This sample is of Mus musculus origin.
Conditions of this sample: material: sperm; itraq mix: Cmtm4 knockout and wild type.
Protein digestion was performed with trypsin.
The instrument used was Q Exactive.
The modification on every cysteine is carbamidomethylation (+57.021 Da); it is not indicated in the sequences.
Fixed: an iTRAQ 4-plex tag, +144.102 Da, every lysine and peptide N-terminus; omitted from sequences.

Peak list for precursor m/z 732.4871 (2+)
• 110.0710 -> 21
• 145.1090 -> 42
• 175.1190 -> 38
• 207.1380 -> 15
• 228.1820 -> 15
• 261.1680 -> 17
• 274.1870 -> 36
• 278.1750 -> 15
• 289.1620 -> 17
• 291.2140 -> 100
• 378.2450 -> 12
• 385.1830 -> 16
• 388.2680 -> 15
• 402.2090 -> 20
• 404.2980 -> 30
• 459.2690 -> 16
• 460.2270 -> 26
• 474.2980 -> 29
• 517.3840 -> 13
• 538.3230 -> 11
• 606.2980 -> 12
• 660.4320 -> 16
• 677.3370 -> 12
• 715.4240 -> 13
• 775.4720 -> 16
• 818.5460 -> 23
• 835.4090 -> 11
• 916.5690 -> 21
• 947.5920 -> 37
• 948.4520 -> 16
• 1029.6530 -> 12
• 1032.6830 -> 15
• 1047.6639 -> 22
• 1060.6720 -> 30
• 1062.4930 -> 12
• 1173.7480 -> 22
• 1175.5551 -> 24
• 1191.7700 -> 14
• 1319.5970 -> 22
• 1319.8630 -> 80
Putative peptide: KKEELLK
ID confidence: low, 40%
Not ruled out: KKEEILK, low, 40%; KKEEIIK, very low, 15%
The sequence fits with Ile and with Leu.
Observed mass: 1462.960 Da
Ions assigned, assuming the first:
• 110.0710 -> 21 ?
• 145.1090 -> 42 tag ion
• 175.1190 -> 38 ?
• 207.1380 -> 15 ?
• 228.1820 -> 15 ?
• 261.1680 -> 17 ?
• 274.1870 -> 36 y1-NH3
• 278.1750 -> 15 ?
• 289.1620 -> 17 ?
• 291.2140 -> 100 y1
• 378.2450 -> 12 ?
• 385.1830 -> 16 ?
• 388.2680 -> 15 ?
• 402.2090 -> 20 ?
• 404.2980 -> 30 y2
• 459.2690 -> 16 ?
• 460.2270 -> 26 ?
• 474.2980 -> 29 b4²⁺
• 517.3840 -> 13 y3
• 538.3230 -> 11 ?
• 606.2980 -> 12 ?
• 660.4320 -> 16 ?
• 677.3370 -> 12 ?
• 715.4240 -> 13 ?
• 775.4720 -> 16 y5
• 818.5460 -> 23 b3
• 835.4090 -> 11 ?
• 916.5690 -> 21 ?
• 947.5920 -> 37 b4
• 948.4520 -> 16 ?
• 1029.6530 -> 12 y6-H2O
• 1032.6830 -> 15 a5
• 1047.6639 -> 22 y6
• 1060.6720 -> 30 b5
• 1062.4930 -> 12 ?
• 1173.7480 -> 22 b6
• 1175.5551 -> 24 ?
• 1191.7700 -> 14 ?
• 1319.5970 -> 22 ?
• 1319.8630 -> 80 ?